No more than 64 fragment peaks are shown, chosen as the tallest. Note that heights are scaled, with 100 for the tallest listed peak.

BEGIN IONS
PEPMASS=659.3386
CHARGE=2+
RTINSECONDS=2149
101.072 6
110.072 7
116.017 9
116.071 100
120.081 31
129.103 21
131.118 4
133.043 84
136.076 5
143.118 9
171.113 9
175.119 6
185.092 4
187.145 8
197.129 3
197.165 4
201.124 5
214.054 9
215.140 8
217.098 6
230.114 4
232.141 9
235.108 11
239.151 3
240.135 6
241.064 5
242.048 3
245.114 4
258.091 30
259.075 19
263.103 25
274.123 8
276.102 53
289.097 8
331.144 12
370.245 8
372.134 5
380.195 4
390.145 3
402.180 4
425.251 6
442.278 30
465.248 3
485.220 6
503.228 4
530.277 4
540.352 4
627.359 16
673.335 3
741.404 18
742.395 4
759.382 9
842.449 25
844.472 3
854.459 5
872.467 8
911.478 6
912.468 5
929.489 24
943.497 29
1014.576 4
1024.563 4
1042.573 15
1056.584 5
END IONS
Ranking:
1. KQIC[Carbamidomethyl]QTIGLC[Carbamidomethyl]P, high
Mods: carbamidomethylation on C4 and carbamidomethylation on C10; Theoretical neutral mass: 1316.6581 Da; Error: +3.5 ppm; Bonds covered: 7 of 10; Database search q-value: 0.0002; Precursor neutral mass: 1316.663 Da; Stretches of unproven order: K1-I3, Q5-T6
Assignments:
imm(Q) 101.072
y1 116.071
imm(C(cam)) 133.043
b2-18 239.151
b2-17 240.135
y2-18 258.091
y2 276.102
internal-GLC[Carbamidomethyl] 331.144
b3 370.245
internal-C[Carbamidomethyl]QT-18 372.134
b6^2+ 380.195
internal-C[Carbamidomethyl]QT 390.145
internal-QIC[Carbamidomethyl] 402.180
b8^2+ 465.248
internal-IC[Carbamidomethyl]QT 503.228
b4 530.277
b6 759.382
a7 844.472
b7-18 854.459
b7 872.467
b8-18 911.478
b8-17 912.468
b8 929.489
a9 1014.576
b9-18 1024.563
b9 1042.573

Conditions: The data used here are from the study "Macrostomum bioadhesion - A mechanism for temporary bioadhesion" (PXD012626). This sample is of Macrostomum lignano origin. The sample: strain: DV1; material: tail tissue; extract: deglycosylated. Enzyme used for proteolysis: Lys-N. The peptide ions were fragmented by HCD; the mass spectrometer was Q Exactive.